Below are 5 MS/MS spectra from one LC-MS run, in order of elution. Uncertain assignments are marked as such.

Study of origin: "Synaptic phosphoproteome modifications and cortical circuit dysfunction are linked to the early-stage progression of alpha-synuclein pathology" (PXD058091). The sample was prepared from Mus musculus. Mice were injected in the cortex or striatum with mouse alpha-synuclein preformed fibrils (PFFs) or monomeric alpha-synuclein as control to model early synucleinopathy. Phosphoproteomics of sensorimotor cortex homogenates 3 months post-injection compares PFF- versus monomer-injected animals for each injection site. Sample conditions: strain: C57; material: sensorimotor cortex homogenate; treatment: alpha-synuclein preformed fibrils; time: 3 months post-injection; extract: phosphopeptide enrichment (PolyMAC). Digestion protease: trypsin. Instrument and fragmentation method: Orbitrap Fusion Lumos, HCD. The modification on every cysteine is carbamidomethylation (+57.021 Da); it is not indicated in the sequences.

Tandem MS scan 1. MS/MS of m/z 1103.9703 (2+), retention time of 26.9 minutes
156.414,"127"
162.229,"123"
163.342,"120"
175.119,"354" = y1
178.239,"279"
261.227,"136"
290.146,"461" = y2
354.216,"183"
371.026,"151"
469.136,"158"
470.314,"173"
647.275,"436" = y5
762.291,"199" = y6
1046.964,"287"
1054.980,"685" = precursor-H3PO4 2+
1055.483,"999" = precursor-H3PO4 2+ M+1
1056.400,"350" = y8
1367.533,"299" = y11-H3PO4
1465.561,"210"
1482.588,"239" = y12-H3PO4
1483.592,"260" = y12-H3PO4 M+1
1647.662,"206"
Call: KLEKQN(deam)S(ph)LEYMDQNDDR 85%

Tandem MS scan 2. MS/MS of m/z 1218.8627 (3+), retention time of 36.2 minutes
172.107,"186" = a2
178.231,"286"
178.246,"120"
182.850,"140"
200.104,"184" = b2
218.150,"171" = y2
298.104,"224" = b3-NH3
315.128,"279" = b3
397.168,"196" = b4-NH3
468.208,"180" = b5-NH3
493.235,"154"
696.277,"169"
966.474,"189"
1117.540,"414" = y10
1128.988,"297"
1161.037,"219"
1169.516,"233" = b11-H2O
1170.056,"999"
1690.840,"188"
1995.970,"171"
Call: QADVADQQTTELPAENGETENQS(ph)PASEEEKEAK at M+1 45% or QADVADQQTTELPAENGET(ph)ENQSPASEEEKEAK at M+1 5%

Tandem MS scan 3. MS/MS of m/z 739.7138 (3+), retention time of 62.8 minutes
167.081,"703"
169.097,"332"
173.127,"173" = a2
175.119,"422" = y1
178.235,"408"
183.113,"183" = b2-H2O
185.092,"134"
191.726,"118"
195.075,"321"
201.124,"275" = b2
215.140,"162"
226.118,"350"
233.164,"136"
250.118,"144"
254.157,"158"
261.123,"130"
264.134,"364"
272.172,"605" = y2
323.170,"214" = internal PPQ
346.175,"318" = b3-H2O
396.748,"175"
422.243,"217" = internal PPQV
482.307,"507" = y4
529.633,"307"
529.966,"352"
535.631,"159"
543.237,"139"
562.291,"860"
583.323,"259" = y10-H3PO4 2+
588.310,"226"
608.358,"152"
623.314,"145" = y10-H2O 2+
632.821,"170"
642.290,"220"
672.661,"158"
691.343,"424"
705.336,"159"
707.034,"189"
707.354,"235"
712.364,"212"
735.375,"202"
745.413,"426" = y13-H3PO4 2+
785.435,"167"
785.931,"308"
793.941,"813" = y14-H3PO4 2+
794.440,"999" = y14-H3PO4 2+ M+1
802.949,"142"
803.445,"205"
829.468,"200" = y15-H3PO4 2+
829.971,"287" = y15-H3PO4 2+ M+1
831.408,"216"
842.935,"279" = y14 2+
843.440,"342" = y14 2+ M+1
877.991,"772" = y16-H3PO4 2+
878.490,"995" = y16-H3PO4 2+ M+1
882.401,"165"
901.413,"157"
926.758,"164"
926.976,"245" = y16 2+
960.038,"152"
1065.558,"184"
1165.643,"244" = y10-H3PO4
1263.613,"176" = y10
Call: VTYPAPPQVPPTRYS(ph)PIPR at M+1 90% or VTYPAPPQVPPT(ph)RYSPIPR at M+1 5%

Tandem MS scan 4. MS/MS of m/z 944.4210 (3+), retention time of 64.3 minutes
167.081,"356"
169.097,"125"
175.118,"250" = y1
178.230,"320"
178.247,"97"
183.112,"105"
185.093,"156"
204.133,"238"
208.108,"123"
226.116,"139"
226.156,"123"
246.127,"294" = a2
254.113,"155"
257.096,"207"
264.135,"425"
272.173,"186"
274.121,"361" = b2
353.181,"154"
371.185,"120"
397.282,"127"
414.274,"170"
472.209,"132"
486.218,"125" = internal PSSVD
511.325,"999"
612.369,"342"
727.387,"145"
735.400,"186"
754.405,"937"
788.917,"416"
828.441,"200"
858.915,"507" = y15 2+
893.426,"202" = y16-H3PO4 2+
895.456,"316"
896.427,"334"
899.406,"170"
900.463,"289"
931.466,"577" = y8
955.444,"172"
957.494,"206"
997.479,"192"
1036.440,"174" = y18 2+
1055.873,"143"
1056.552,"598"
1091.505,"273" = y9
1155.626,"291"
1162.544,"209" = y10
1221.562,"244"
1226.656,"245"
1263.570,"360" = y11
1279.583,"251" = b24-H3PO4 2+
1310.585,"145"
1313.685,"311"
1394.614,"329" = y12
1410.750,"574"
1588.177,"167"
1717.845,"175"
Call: LCPSSVDTSS(ph)PPKMTACPSLQEAMR at M+1 85%

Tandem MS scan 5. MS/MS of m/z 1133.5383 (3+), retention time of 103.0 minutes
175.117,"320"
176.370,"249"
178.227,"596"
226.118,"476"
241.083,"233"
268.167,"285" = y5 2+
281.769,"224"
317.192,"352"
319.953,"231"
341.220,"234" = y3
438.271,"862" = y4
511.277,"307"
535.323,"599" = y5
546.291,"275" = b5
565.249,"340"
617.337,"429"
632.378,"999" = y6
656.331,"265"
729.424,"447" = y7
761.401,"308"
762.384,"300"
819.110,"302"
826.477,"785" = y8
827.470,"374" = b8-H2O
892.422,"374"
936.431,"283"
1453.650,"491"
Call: VMTTLSVLLGVDLGSMDEEEEAAT(ph)PPPPPPPK at M+1 30% or VMTTLS(ph)VLLGVDLGSMDEEEEAATPPPPPPPK at M+1 20%